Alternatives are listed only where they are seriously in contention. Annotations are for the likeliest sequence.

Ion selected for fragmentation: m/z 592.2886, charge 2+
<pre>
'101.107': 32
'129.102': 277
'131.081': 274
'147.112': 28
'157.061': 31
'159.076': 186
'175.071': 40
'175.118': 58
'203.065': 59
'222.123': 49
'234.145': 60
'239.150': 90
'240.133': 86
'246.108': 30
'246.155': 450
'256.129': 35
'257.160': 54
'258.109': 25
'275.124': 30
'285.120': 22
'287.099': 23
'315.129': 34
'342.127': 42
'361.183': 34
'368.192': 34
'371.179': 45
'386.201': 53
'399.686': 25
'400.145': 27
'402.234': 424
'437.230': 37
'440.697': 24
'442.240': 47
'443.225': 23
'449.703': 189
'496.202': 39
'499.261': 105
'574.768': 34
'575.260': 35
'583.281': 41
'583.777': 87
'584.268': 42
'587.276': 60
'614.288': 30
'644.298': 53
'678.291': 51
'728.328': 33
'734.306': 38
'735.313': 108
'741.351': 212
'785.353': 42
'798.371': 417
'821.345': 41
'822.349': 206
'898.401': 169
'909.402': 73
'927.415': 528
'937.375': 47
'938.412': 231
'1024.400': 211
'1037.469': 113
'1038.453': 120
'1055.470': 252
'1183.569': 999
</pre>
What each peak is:
175.118 → y1 +R
246.155 → y2 +A
361.183 → y3 +D
587.276 → y5 +PE
644.298 → y6 +G
741.351 → y7 +P
371.179 → y7^2
798.371 → y8 +G
399.686 → y8^2
927.415 → y9 +E
1055.470 → y10 +Q
257.160 → b2 +KQ
386.201 → b3 +E
443.225 → b4 +G
938.412 → b9
909.402 → y9-H2O
1037.469 → y10-H2O
1038.453 → y10-NH3
239.150 → b2-H2O
240.133 → b2-NH3
368.192 → b3-H2O
101.107 → a1
583.281 → parent-H2O^2
583.777 → parent-NH3^2
1183.569 → parent
258.109 → int QE
315.129 → int QEG
342.127 → int PED
496.202 → int PGPED
Likeliest peptide: KQEGPGPEDAR (confidence 0.99)
Modified residues: none
Molecular formula: C48H78N16O19
Theoretical neutral mass: 1182.5629 Da
Neutral mass: 1182.563 Da
Stretches of unproven order: P7-E8
Probable second peptide in the scan: SASDSGC(cam)DPASK (2+), giving y1 147.112, b2 159.076, y2 234.145, b3 246.108, y4 402.234, y7 734.306, y8 821.345

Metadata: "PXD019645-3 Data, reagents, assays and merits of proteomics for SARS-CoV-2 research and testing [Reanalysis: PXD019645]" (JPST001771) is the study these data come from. Cell lysates digested, peptides fractionated into many fractions (possibly stable isotope labelled), analysed by LC-MS/MS on an Orbitrap Fusion Lumos; reanalysed with MaxQuant. The enzyme used for digestion was trypsin. Note that the instrument was Orbitrap Fusion Lumos.